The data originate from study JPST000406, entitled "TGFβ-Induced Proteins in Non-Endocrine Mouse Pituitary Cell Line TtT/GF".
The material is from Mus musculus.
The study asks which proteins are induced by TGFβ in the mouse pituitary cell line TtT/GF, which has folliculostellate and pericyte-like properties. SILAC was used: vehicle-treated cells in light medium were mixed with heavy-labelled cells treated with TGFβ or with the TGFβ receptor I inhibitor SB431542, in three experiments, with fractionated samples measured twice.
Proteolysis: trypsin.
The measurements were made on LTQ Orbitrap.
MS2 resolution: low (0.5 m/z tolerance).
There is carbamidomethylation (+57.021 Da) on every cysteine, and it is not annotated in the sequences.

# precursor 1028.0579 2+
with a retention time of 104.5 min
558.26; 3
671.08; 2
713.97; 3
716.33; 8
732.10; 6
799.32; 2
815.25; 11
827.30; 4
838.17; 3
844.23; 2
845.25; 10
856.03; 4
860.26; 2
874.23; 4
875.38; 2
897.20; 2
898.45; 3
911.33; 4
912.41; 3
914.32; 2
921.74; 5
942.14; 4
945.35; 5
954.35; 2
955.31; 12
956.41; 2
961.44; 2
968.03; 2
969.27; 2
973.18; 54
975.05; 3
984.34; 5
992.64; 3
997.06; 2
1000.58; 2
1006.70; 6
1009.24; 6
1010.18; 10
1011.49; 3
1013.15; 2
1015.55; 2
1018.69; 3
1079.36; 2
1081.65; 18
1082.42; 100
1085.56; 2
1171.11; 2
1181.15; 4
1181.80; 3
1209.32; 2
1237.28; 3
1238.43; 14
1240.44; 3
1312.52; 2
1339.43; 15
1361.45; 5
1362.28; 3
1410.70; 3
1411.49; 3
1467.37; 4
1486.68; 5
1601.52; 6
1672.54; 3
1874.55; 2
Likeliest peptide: VILQDFTGVPAVVDFAAMR(+6) (99%)
Modified residues: a heavy SILAC label on R19
Elemental formula: C88[13C]6H149N23O26S
Calculated monoisotopic mass: 2054.0966 Da
Precursor mass error: +2.3 ppm
Share of listed intensity explained: 59%
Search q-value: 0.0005
Observed mass: 2054.101 Da
Peak assignments: {"716.33": "b6 or y6", "799.32": "b7-H2O", "815.25": "y7", "874.23": "b8", "875.38": "b8 iso1", "897.20": "y8-NH3", "914.32": "y8", "921.74": "y17++", "945.35": "a9", "955.31": "b9-H2O", "973.18": "b9", "1082.42": "y10", "1238.43": "y12", "1240.44": "b12", "1339.43": "y13 or b13", "1486.68": "y14", "1672.54": "b16"}